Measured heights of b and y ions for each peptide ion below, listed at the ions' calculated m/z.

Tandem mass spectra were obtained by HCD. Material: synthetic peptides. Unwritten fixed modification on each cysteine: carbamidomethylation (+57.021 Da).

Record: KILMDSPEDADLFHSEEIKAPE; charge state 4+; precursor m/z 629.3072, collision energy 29
<pre>
mz:148.060 int:13 y1
mz:242.186 int:6 b2
mz:245.113 int:100 y2
mz:316.150 int:27 y3
mz:344.689 int:3 b6++
mz:355.270 int:15 b3
mz:393.215 int:3 b7++
mz:444.245 int:10 y4
mz:486.311 int:13 b4
mz:520.256 int:13 y9++
mz:550.768 int:4 b10++
mz:593.791 int:13 y10++
mz:601.338 int:30 b5
mz:609.620 int:62 y16+++
mz:610.286 int:23 b16+++
mz:638.630 int:5 y17+++
mz:650.333 int:14 y11++
mz:688.370 int:69 b6
mz:707.846 int:29 y12++
mz:743.365 int:29 y13++
mz:800.878 int:41 y14++
mz:850.403 int:3 b15++
mz:865.399 int:19 y15++
mz:902.447 int:7 y8
mz:913.926 int:9 y16++
mz:914.465 int:14 b8
mz:914.925 int:3 b16++
mz:1029.492 int:7 b9
</pre>

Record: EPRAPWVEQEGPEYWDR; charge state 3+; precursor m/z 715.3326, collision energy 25
<pre>
mz:175.119 int:16 y1
mz:227.103 int:6 b2
mz:290.146 int:12 y2
mz:369.190 int:2 b6++
mz:383.204 int:5 b3
mz:418.724 int:12 b7++
mz:433.196 int:43 y6++
mz:454.241 int:7 b4
mz:461.706 int:24 y7++
mz:476.225 int:26 y3
mz:483.246 int:14 b8++
mz:526.228 int:6 y8++
mz:547.275 int:14 b9++
mz:551.294 int:2 b5
mz:590.257 int:10 y9++
mz:611.796 int:19 b10++
mz:639.289 int:27 y4
mz:640.307 int:16 b11++
mz:654.778 int:5 y10++
mz:737.373 int:30 b6
mz:753.355 int:2 b13++
mz:768.331 int:8 y5
mz:834.886 int:2 b14++
mz:836.441 int:46 b7
mz:845.878 int:3 y13++
mz:865.384 int:57 y6
mz:922.405 int:100 y7
mz:959.448 int:2 y15++
mz:965.484 int:30 b8
mz:1051.448 int:41 y8
mz:1093.542 int:9 b9
mz:1179.506 int:17 y9
mz:1222.585 int:9 b10
mz:1279.607 int:8 b11
mz:1308.549 int:12 y10
</pre>

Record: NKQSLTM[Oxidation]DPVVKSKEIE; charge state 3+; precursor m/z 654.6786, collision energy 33
<pre>
mz:148.060 int:100 y1
mz:243.145 int:32 b2
mz:261.145 int:24 y2
mz:371.204 int:32 b3
mz:416.742 int:10 y7++
mz:458.236 int:8 b4
mz:467.719 int:9 b8++
mz:514.803 int:84 y9++
mz:518.282 int:12 y4
mz:571.320 int:9 b5
mz:572.316 int:10 y10++
mz:605.314 int:28 y5
mz:672.367 int:10 b6
mz:679.361 int:42 b12++
mz:696.358 int:25 y12++
mz:733.409 int:38 y6
mz:752.900 int:9 y13++
mz:796.416 int:78 y14++
mz:832.477 int:41 y7
mz:851.446 int:12 b15++
mz:934.430 int:27 b8
mz:1028.599 int:29 y9
</pre>

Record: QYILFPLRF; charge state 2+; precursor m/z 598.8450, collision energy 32
<pre>
mz:166.086 int:2 y1
mz:266.666 int:4 y4++
mz:292.129 int:24 b2
mz:322.187 int:3 y2
mz:340.200 int:2 y5++
mz:405.213 int:19 b3
mz:435.271 int:3 y3
mz:516.305 int:10 b8++
mz:518.297 int:1 b4
mz:532.324 int:100 y4
mz:679.393 int:88 y5
mz:792.477 int:98 y6
mz:905.561 int:80 y7
mz:1068.624 int:9 y8
</pre>

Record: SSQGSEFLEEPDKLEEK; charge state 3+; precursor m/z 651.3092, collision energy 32
<pre>
mz:147.113 int:23 y1
mz:175.071 int:40 b2
mz:276.155 int:33 y2
mz:303.130 int:4 b3
mz:360.151 int:8 b4
mz:405.198 int:11 y3
mz:429.732 int:31 y7++
mz:494.253 int:9 y8++
mz:518.282 int:14 y4
mz:558.775 int:16 y9++
mz:615.317 int:39 y10++
mz:646.377 int:22 y5
mz:688.851 int:50 y11++
mz:753.372 int:14 y12++
mz:761.404 int:7 y6
mz:796.888 int:26 y13++
mz:825.399 int:99 y14++
mz:858.457 int:100 y7
mz:889.428 int:15 y15++
mz:903.407 int:2 b16++
mz:932.944 int:4 y16++
mz:987.499 int:35 y8
mz:1116.542 int:56 y9
mz:1229.626 int:27 y10
mz:1376.694 int:13 y11
mz:1505.737 int:2 y12
</pre>

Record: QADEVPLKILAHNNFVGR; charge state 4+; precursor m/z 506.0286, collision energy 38
<pre>
mz:175.119 int:47 y1
mz:232.140 int:38 y2
mz:331.209 int:33 y3
mz:422.215 int:56 y7++
mz:457.733 int:33 y8++
mz:478.277 int:46 y4
mz:493.625 int:37 y13+++
mz:514.275 int:34 y9++
mz:515.279 int:6 b14+++
mz:570.817 int:30 y10++
mz:592.320 int:51 y5
mz:634.865 int:68 y11++
mz:691.407 int:20 y12++
mz:706.363 int:100 y6
mz:739.933 int:28 y13++
mz:843.422 int:58 y7
mz:914.459 int:78 y8
mz:1027.543 int:65 y9
mz:1140.627 int:30 y10
</pre>

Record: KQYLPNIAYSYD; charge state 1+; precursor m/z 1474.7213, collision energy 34
<pre>
mz:257.161 int:17 b2
mz:297.108 int:15 y2
mz:384.140 int:8 y3
mz:420.224 int:28 b3
mz:533.308 int:100 b4
mz:547.203 int:11 y4
mz:618.241 int:4 y5
mz:630.361 int:8 b5
mz:731.325 int:6 y6
mz:744.404 int:40 b6
mz:857.488 int:53 b7
mz:928.525 int:42 b8
mz:942.420 int:80 y8
mz:1055.504 int:11 y9
mz:1091.588 int:29 b9
mz:1178.620 int:12 b10
mz:1218.568 int:2 y10
mz:1341.684 int:10 b11
</pre>

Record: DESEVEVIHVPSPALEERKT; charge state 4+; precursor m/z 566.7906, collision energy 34
<pre>
mz:120.066 int:6 y1
mz:202.634 int:4 y3++
mz:245.077 int:100 b2
mz:248.160 int:2 y2
mz:267.156 int:3 y4++
mz:315.178 int:1 y8+++
mz:331.677 int:4 y5++
mz:332.109 int:10 b3
mz:376.540 int:1 y10+++
mz:388.219 int:12 y6++
mz:404.262 int:6 y3
mz:423.738 int:2 y7++
mz:455.249 int:9 y12+++
mz:461.151 int:2 b4
mz:472.264 int:53 y8++
mz:492.944 int:5 y13+++
mz:515.780 int:6 y9++
mz:525.967 int:6 y14+++
mz:533.304 int:15 y4
mz:560.220 int:1 b5
mz:564.306 int:29 y10++
mz:568.981 int:9 y15+++
mz:602.004 int:13 y16+++
mz:613.841 int:10 y11++
mz:645.018 int:2 y17+++
mz:662.347 int:21 y5
mz:674.029 int:8 y18+++
mz:682.370 int:12 y12++
mz:738.912 int:7 y13++
mz:775.431 int:17 y6
mz:788.446 int:7 y14++
mz:846.468 int:8 y7
mz:852.968 int:10 y15++
mz:902.502 int:10 y16++
mz:943.521 int:10 y8
mz:967.023 int:1 y17++
mz:1030.553 int:3 y9
mz:1127.605 int:6 y10
</pre>

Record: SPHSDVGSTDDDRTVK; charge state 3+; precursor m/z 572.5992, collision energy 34
<pre>
mz:147.113 int:65 y1
mz:185.092 int:26 b2
mz:246.181 int:8 y2
mz:252.169 int:24 y4++
mz:309.682 int:79 y5++
mz:322.151 int:24 b3
mz:347.229 int:4 y3
mz:367.196 int:73 y6++
mz:409.183 int:3 b4
mz:424.709 int:16 y7++
mz:475.233 int:22 y8++
mz:503.330 int:27 y4
mz:518.749 int:12 y9++
mz:524.210 int:17 b5
mz:547.260 int:19 y10++
mz:596.794 int:25 y11++
mz:618.357 int:70 y5
mz:623.278 int:11 b6
mz:654.307 int:11 y12++
mz:680.300 int:28 b7
mz:685.284 int:4 b13++
mz:697.823 int:46 y13++
mz:733.384 int:100 y6
mz:766.353 int:35 y14++
mz:767.332 int:16 b8
mz:785.342 int:5 b15++
mz:848.411 int:66 y7
mz:949.458 int:27 y8
mz:1036.491 int:15 y9
mz:1093.512 int:31 y10
mz:1192.580 int:5 y11
mz:1394.639 int:5 y13
</pre>

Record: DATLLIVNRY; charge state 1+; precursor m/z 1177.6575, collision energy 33
<pre>
mz:288.119 int:16 b3
mz:338.182 int:7 y2
mz:401.203 int:42 b4
mz:452.225 int:7 y3
mz:514.287 int:62 b5
mz:551.294 int:7 y4
mz:627.371 int:27 b6
mz:664.378 int:7 y5
mz:726.440 int:6 b7
mz:777.462 int:5 y6
mz:890.546 int:4 y7
mz:991.594 int:2 y8
mz:996.584 int:18 b9
mz:1062.631 int:100 y9
</pre>